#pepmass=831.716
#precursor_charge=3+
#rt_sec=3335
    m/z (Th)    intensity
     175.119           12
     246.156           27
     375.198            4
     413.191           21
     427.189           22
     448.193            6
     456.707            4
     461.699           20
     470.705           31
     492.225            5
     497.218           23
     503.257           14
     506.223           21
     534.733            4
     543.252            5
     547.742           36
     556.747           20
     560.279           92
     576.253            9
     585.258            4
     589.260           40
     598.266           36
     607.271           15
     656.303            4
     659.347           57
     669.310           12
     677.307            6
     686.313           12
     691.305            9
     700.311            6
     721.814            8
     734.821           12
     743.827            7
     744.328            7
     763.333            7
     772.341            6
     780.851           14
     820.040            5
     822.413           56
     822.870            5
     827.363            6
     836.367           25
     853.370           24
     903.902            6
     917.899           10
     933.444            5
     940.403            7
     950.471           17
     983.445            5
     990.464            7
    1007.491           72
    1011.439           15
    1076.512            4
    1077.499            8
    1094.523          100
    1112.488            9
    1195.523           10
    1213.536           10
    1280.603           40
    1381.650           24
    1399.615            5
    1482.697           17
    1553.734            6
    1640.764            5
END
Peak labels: 175.119 (y1), 246.156 (y2), 375.198 (y3), 503.257 (y5), 560.279 (y6), 659.347 (y7), 822.413 (y8), 950.471 (y9), 1007.491 (y10), 1094.523 (y11), 1280.603 (y12), 1381.650 (y13), 1482.697 (y14), 1553.734 (y15), 1640.764 (y16), 853.370 (b7), 427.189 (b7 2+), 940.403 (b8), 470.705 (b8 2+), 1011.439 (b9), 506.223 (b9 2+), 1112.488 (b10), 556.747 (b10 2+), 1213.536 (b11), 607.271 (b11 2+), 1399.615 (b12), 700.311 (b12 2+), 743.827 (b13 2+), 772.341 (b14 2+), 836.367 (b15 2+), 917.899 (b16 2+), 543.252 (y6-NH3), 933.444 (y9-NH3), 990.464 (y10-NH3), 1076.512 (y11-H2O), 1077.499 (y11-NH3), 461.699 (b8-H2O 2+), 497.218 (b9-H2O 2+), 547.742 (b10-H2O 2+), 1195.523 (b11-H2O), 598.266 (b11-H2O 2+), 691.305 (b12-H2O 2+), 734.821 (b13-H2O 2+), 763.333 (b14-H2O 2+), 827.363 (b15-H2O 2+), 983.445 (a9), 744.328 (b13 2+ 13C)
Candidates, best first:
* NNYRN[-17.0265]AHSATTWSGQYVGGAEAR (prob. 25%)
* N[-17.0265]NYRNAHSATTWSGQYVGGAEAR (prob. 25%)
* NN[-17.0265]YRNAHSATTWSGQYVGGAEAR (prob. 25%)
Too few site-determining ions to place the modification firmly.

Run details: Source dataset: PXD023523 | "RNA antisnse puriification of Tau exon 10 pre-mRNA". The biological material was derived from Homo sapiens. Enzymatic digestion was performed using trypsin. Tandem mass spectra were obtained on Q Exactive HF by means of HCD fragmentation.